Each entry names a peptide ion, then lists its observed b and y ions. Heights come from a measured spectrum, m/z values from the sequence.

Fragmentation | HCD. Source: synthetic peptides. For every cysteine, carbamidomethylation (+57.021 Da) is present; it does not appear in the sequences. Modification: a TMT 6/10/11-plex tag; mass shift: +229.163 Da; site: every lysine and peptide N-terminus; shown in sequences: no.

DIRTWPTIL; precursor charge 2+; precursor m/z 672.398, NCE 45
132.102 8 y1
245.186 19 y2
345.197 100 b1
358.219 22 b4++
443.286 15 y4
451.258 18 b5++
458.281 28 b2
499.785 17 b6++
550.309 16 b7++
606.851 3 b8++
614.382 7 b3
629.366 3 y5
715.430 5 b4
886.515 16 y7
901.509 4 b5
999.599 41 y8
1099.610 2 b7

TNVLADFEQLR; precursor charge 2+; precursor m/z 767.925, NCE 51
175.119 89 y1
288.203 15 y2
331.218 46 b1
416.262 18 y3
445.261 100 b2
544.329 78 b3
657.413 27 b4
692.373 27 y5
728.450 12 b5
807.400 2 y6
843.477 41 b6
878.437 1 y7
990.546 2 b7
991.521 1 y8

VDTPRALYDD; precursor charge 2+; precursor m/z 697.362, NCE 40
134.045 5 y1
249.072 14 y2
329.239 24 b1
399.737 34 b5++
412.135 6 y3
435.256 9 b6++
444.266 100 b2
491.798 10 b7++
545.313 60 b3
573.329 10 b8++
630.843 58 b9++
642.366 2 b4
752.357 4 y6
849.410 17 y7
950.458 44 y8
1065.485 12 y9

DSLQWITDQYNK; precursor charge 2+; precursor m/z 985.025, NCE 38
345.197 66 b1
376.276 51 y1
432.229 67 b2
490.319 40 y2
545.313 54 b3
653.382 24 y3
673.372 100 b4
781.441 36 y4
859.451 38 b5
896.468 13 y5
972.535 19 b6
997.515 26 y6
1073.583 5 b7
1110.599 14 y7
1188.610 16 b8
1296.679 10 y8
1316.668 5 b9
1424.737 3 y9
1479.732 1 b10

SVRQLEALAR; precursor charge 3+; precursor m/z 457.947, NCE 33
175.119 72 y1
180.124 1 y3++
246.156 13 y2
286.690 56 b3++
317.202 9 b1
350.719 14 b4++
359.240 16 y3
407.261 4 b5++
416.271 24 b2
430.277 69 y4
471.782 49 b6++
478.785 2 y8++
507.301 80 b7++
528.320 6 y9++
559.320 58 y5
563.843 100 b8++
572.372 12 b3
599.361 68 b9++
672.404 28 y6
800.462 17 y7
1013.594 3 b7

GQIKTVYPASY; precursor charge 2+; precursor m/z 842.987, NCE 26
269.113 4 y2
415.250 2 b2
437.203 29 y4
493.824 9 b5++
528.334 4 b3
543.358 35 b6++
600.266 13 y5
624.889 100 b7++
673.416 6 b8++
708.934 42 b9++
752.450 47 b10++
885.592 4 b4
986.640 6 b5
1085.708 25 b6
1157.640 3 y8
1248.772 42 b7
1270.724 2 y9

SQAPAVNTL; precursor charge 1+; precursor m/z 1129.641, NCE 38
233.150 2 y2
317.202 32 b1
347.193 1 y3
445.261 100 b2
516.298 73 b3
613.351 14 b4
614.351 5 y6
684.388 38 b5
685.388 1 y7
783.456 10 b6
897.499 7 b7
998.547 1 b8